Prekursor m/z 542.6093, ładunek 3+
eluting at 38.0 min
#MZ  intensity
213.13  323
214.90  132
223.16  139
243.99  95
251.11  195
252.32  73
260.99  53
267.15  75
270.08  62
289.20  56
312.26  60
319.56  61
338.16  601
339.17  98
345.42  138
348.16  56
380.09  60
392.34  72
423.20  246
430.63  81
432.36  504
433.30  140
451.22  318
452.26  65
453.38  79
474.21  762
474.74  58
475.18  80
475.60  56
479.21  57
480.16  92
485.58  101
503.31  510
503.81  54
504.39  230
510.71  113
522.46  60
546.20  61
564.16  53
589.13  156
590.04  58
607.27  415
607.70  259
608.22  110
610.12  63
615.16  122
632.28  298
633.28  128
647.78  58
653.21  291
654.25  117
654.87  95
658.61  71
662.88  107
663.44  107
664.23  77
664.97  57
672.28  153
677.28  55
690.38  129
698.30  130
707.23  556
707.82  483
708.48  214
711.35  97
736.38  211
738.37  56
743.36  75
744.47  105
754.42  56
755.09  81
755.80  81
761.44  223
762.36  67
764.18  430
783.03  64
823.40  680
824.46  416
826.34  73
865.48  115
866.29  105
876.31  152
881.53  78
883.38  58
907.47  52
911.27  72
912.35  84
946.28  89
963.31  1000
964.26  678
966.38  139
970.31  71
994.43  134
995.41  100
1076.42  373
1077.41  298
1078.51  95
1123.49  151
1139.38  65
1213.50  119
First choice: VIAEHLSDEEASGIR
Assignment confidence: 99%
PTMs: none
Elemental formula: C68H112N20O26
Calculated mass: 1624.8057 Da
Mass error: +0.2 ppm
Bond coverage: 12 of 14
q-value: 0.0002
Fragment ions:
ion	m/z
b2	213.13
y2-18	270.08
y3	345.42
y4	432.36
y5	503.31
y11^2	607.27
y6	632.28
y6 isotope	633.28
b6	663.44
y12^2	672.28
y13^2	707.23
y7-18	743.36
y7	761.44
y7 isotope	762.36
y14^2	764.18
b8	865.48
y8	876.31
y9	963.31
y9 isotope	964.26
b9	994.43
b9 isotope	995.41
y10	1076.42
y10 isotope	1077.41
b10	1123.49
y11	1213.50

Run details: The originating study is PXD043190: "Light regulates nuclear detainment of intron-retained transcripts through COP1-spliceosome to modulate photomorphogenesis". Organism: Arabidopsis thaliana. Recorded for this sample: genotype: DCS6 overexpression (YFP tag); treatment: immunoprecipitation bait DCS6 (YFP tag). Protein cleavage by trypsin. Mass spectrometer Orbitrap Fusion, fragmentation HCD. Fragment tolerance: 0.5 m/z.